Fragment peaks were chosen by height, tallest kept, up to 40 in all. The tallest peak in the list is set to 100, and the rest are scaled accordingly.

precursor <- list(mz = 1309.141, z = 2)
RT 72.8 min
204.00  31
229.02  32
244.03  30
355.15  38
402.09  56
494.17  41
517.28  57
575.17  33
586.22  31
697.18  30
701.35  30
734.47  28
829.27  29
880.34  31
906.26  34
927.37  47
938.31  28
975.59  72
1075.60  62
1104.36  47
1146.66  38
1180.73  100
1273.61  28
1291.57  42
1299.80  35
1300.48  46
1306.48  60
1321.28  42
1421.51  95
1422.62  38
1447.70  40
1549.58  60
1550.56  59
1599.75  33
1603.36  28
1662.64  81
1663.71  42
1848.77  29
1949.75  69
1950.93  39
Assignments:
y(3) +NIR	402.09
y(4) +D	517.28
y(9)	1104.36
y(11) +SD	1306.48
y(12) +D	1421.51
y(13) +K	1549.58
y(14) +L	1662.64
y(15) +W	1848.77
y(16) +T	1949.75
y(18)²⁺ +TV	1075.60
y(20)²⁺ +PI	1180.73
b(4)	355.15
b(9)-NH3	938.31
y(16)²⁺ or y(8)	975.59
precursor-H2O²⁺	1300.48
y(12) M+1	1422.62
y(13) M+1	1550.56
y(14) M+1	1663.71
y(16) M+1	1950.93
Suggested sequence: GSLPITVTWLKDSDEITEDDNIR (90%)
PTMs: none
Molecular formula: C113H181N29O42
Stretches of unproven order: G1-L3, T6-V7, S13-D14, E15-D19, N21-R23

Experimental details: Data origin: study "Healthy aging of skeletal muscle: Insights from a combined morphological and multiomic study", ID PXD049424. In terms of species, the sample is from Homo sapiens. Experimental condition: material: skeletal muscle biopsy; clinical group: healthy (no neuromuscular disorder); extract: whole tissue protein lysate, tryptic digest. Digestion protease: trypsin. Peptides were fragmented with HCD and the spectra were recorded on Orbitrap Fusion Lumos. The fragment scans are low resolution (about ±0.5 m/z).